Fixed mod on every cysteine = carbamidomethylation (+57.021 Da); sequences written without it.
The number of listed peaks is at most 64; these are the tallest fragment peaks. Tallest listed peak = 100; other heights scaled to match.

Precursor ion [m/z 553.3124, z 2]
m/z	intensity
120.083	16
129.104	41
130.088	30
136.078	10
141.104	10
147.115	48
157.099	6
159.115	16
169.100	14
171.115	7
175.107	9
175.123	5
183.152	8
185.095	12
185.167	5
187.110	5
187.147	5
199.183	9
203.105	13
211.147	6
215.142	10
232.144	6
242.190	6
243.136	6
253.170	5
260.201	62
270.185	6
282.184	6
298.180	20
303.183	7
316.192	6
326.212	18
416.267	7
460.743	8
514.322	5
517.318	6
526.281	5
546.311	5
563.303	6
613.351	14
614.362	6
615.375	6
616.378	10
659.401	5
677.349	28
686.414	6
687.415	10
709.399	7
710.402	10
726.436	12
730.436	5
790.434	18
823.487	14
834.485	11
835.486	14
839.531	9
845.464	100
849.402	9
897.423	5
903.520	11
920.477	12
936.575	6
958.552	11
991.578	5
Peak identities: 677.349 = y6; 298.180 = b3-H2O; 790.434 = y7; 613.351 = y6-CH4SO; 203.105 = b2; 185.095 = b2-H2O; 726.436 = y7-CH4SO; 903.520 = y8; 175.107 = a2; 303.183 = y3; 416.267 = y4; 232.144 = y2; 563.303 = y5; 316.192 = b3; 175.123 = y1
Peptide matches:
* TTLLNM[+15.9949]LAGR (prob. 99%)
Modified residues: oxidation on M6 | Formula: C46H84N14O15S | Error: +12.8 ppm | Intensity explained: 21% | Bonds covered: 8 of 9 | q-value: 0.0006 | Taxon: Brochothrix thermosphacta | Residues the ladder does not order: none

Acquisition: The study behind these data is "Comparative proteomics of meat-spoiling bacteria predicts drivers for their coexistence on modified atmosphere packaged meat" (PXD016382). Recorded for this sample: material: bacterial cells; medium: meat simulation medium; time: exponential growth phase. Digest: trypsin. Mass spectrometer: Q Exactive HF-X. Fragmentation method: HCD.